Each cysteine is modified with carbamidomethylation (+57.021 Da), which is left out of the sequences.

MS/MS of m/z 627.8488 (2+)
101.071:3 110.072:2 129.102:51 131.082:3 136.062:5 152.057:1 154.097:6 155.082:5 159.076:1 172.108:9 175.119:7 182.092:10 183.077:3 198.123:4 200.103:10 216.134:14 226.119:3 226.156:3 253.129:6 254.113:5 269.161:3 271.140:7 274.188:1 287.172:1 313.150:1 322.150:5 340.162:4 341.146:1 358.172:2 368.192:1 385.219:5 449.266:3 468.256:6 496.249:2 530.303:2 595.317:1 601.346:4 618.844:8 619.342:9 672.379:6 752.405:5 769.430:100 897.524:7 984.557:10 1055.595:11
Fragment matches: 101.071 -> a1, 131.082 -> internal AS-CO, 159.076 -> internal AS, 172.108 -> a2, 175.119 -> y1, 182.092 -> b2-H2O, 183.077 -> b2-NH3, 198.123 -> internal SK-H2O, 200.103 -> b2, 216.134 -> internal SK, 226.156 -> internal KP, 253.129 -> b3-H2O, 254.113 -> b3-NH3, 269.161 -> internal ASK-H2O, 271.140 -> b3, 274.188 -> y2, 287.172 -> internal ASK, 340.162 -> b4-H2O, 341.146 -> b4-NH3, 358.172 -> b4, 368.192 -> internal PAAQ, 385.219 -> y7 2+, 449.266 -> y8 2+, 468.256 -> b5-H2O, 496.249 -> internal PAAQQ, 530.303 -> y4, 595.317 -> internal PAAQQV, 601.346 -> y5, 618.844 -> precursor-H2O 2+, 619.342 -> precursor-NH3 2+, 672.379 -> y6, 752.405 -> y7-NH3, 769.430 -> y7, 897.524 -> y8, 984.557 -> y9, 1055.595 -> y10
Candidates, best first: {"QAASKPAAQQVR": "99%"}
Modified residues: none
Calculated mass: 1253.6840 Da
Intensity explained: 78%
Bond coverage: 9 of 11
Organism: Neurospora crassa
Precursor neutral mass: 1253.683 Da

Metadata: Sample: Neurospora crassa. Recorded for this sample: strain: FGSC 2489; genotype: wild type; medium: Vogel's salts, pre-grown on 2% sucrose; treatment: glucomannodextrins; dose: 2 mM; time: 2 minute. Protein cleavage by trypsin. Source instrument: Q Exactive.